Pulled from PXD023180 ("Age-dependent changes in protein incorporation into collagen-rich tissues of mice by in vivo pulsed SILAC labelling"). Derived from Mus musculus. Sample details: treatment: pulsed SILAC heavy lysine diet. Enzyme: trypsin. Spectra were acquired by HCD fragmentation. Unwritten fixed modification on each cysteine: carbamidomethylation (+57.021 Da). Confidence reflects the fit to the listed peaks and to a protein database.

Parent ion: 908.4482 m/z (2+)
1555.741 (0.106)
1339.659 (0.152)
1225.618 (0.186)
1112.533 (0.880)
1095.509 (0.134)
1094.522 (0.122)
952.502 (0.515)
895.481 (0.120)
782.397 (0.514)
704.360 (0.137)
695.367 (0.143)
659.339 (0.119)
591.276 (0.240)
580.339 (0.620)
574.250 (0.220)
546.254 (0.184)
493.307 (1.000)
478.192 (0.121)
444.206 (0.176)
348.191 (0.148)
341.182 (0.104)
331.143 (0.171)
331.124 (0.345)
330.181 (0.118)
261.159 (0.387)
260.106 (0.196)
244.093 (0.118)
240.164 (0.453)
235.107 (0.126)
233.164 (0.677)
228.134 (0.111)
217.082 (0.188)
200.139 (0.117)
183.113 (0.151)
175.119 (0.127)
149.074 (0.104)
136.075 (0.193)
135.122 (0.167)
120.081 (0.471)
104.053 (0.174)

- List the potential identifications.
  1. IFSENICGLSDSPGVSK[Label:13C(6)]: 99%

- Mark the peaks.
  [(120.081, "Imm-F"), (135.122, "y1-H2O"), (200.139, "int NI-CO"), (217.082, "int SE"), (228.134, "int NI"), (233.164, "a2"), (235.107, "int FS"), (240.164, "y2"), (244.093, "int EN"), (261.159, "b2"), (330.181, "b3-H2O"), (331.124, "int SEN"), (331.143, "int ICG"), (341.182, "int SPGV"), (348.191, "b3"), (444.206, "int SENI"), (478.192, "int FSEN"), (493.307, "y5"), (574.250, "b5-NH3"), (580.339, "y6"), (591.276, "b5"), (695.367, "y7"), (704.360, "b6"), (782.397, "y8"), (895.481, "y9"), (952.502, "y10"), (1094.522, "y11-H2O"), (1095.509, "y11-NH3"), (1112.533, "y11"), (1225.618, "y12"), (1339.659, "y13"), (1555.741, "y15")]

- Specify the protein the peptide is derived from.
  Myosin-binding protein C, fast-type (Mybpc2, Q5XKE0), residues 1001 to 1017.